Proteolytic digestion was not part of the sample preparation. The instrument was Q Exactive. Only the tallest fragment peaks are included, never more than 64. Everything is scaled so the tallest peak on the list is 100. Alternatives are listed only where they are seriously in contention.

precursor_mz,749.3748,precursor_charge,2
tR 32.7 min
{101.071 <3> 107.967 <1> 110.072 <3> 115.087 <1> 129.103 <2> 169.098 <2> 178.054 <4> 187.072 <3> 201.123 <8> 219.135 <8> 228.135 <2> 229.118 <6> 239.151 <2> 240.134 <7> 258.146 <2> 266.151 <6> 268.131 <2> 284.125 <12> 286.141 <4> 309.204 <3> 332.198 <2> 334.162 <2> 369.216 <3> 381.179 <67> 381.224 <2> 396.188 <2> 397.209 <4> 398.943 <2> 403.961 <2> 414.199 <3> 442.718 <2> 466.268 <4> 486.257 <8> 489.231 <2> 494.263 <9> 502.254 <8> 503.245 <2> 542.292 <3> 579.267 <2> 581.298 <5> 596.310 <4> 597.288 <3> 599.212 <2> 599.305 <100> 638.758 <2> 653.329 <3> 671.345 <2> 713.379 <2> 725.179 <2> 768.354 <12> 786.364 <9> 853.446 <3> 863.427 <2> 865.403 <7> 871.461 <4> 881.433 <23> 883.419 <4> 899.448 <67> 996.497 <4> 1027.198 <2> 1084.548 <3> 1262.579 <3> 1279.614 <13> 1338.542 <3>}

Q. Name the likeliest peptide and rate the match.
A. EGVQKEDIPPADLS (very high, 99%)

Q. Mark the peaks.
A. imm(Q) = 101.071, PA internal = 169.098, b2 = 187.072, y2-H2O = 201.123, y2 = 219.135, VQ internal = 228.135, DI internal = 229.118, a3 = 258.146, PPA internal = 266.151, b3-H2O = 268.131, PAD internal = 284.125, b3 = 286.141, y3 = 334.162, PPAD internal = 381.179, b4-H2O = 396.188, PADL internal = 397.209, b4 = 414.199, KEDI internal = 486.257, PPADL internal = 494.263, y5 = 502.254, b5 = 542.292, y6-H2O = 581.298, y6 = 599.305, b6-H2O = 653.329, b6 = 671.345, b7-H2O = 768.354, b7 = 786.364, b8-H2O = 881.433, b8 = 899.448, b9 = 996.497, y10 = 1084.548, b12-NH3 = 1262.579, b12 = 1279.614

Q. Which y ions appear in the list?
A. y2, y3, y5, y6 and y10.

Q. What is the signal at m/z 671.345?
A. m/z 671.345, ion b6, the first 6 residues (EGVQKE), charge 1+.

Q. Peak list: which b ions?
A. b2, b3, b4, b5, b6, b7, b8, b9 and b12.